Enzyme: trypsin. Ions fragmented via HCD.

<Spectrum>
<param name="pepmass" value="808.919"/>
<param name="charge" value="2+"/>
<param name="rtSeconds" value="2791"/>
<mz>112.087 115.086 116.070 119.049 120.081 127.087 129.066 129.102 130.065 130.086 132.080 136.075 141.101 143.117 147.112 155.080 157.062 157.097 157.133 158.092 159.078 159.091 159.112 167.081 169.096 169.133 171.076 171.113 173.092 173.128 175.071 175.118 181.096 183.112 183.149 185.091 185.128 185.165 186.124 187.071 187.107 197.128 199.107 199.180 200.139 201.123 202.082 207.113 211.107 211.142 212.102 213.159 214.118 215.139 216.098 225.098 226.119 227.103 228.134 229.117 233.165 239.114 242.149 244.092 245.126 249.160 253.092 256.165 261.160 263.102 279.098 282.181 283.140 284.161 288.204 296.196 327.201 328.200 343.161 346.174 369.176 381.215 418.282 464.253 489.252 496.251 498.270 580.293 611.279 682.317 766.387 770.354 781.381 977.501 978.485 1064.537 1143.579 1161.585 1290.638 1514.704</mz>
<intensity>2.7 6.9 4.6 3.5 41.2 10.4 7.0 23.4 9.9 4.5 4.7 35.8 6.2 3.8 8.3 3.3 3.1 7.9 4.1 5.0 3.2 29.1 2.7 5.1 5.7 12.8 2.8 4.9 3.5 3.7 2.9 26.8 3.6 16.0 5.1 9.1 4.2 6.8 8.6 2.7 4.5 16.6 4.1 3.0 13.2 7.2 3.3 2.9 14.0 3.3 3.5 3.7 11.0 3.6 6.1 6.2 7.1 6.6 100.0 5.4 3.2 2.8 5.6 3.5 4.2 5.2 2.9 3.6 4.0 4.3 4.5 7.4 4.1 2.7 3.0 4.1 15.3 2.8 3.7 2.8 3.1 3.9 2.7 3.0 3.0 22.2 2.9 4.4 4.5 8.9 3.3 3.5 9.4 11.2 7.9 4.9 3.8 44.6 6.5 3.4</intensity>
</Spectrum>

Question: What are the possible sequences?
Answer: LNVEPSPVVADFSSR, probability 0.99

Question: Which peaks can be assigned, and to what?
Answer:
- 112.087: R-NH3 immonium
- 120.081: F immonium
- 143.117: VA-CO internal
- 157.062: SS-H2O internal
- 157.097: PS-CO internal
- 158.092: y1-NH3
- 159.078: AD-CO internal
- 167.081: PS-H2O internal
- 169.133: PV-CO internal
- 171.113: VA internal
- 175.071: SS internal
- 175.118: y1
- 185.091: PS internal
- 186.124: NV-CO internal
- 187.071: AD internal
- 197.128: PV internal
- 199.107: EP-CO internal
- 200.139: a2
- 201.123: VE-CO internal
- 211.107: b2-NH3
- 214.118: NV internal
- 227.103: EP internal
- 228.134: b2
- 229.117: VE internal
- 245.126: y2-NH3
- 263.102: DF internal
- 284.161: SPV internal
- 296.196: PVV internal
- 327.201: b3
- 343.161: NVE internal
- 381.215: PSPV internal
- 489.252: y9²⁺
- 496.251: y4
- 611.279: y5
- 682.317: y6
- 781.381: y7
- 977.501: y9
- 1064.537: y10
- 1143.579: y11-H2O
- 1161.585: y11
- 1290.638: y12

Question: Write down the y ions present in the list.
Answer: y1, y4, y5, y6, y7, y9, y10, y11 and y12.

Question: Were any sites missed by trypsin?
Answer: None were missed.